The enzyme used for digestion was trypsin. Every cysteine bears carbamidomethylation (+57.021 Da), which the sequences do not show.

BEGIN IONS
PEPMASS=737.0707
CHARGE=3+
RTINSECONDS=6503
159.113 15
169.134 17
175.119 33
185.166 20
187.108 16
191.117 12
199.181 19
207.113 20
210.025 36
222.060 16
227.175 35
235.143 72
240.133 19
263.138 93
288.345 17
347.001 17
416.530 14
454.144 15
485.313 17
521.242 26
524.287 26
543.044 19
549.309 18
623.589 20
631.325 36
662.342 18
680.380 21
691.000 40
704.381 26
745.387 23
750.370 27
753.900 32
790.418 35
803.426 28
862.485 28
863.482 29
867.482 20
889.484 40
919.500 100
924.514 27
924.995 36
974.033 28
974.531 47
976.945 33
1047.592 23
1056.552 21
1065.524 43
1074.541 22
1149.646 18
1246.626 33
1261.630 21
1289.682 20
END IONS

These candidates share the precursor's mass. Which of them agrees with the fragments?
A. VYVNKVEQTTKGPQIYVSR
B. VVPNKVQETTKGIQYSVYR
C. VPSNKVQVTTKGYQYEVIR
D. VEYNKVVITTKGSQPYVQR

A = VYVNKVEQTTKGPQIYVSR.

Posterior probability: 99%
Annotation: VS-CO internal (159.113) | y_1 (175.119) | VS internal (187.108) | a_2 (235.143) | b_2 (263.138) | y_4 (524.287) | y_12-H2O++ (680.380) | y_13-NH3++ (745.387) | y_13++ (753.900) | y_14++ (803.426) | y_7 (862.485) | y_7 iso1 (863.482) | y_15++ (867.482) | y_8 (919.500) | y_16++ (924.514) | b_16++ (924.995) | y_17++ (974.033) | b_17++ (974.531) | y_9 (1047.592)